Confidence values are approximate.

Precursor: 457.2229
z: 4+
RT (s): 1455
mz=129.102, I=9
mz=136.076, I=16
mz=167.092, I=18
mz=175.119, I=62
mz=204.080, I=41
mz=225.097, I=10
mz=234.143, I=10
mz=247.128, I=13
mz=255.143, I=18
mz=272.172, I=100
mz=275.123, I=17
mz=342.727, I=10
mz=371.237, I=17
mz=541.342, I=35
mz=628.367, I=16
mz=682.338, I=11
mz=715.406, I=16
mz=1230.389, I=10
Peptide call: KDGGDFDQFTGATITPR, low, 60%
Measured neutral mass: 1824.862 Da
Peak labels: 175.119 = y1; 255.143 = y2-NH3; 272.172 = y2; 715.406 = y7

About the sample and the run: The protease here was trypsin. The instrument used was Q Exactive HF.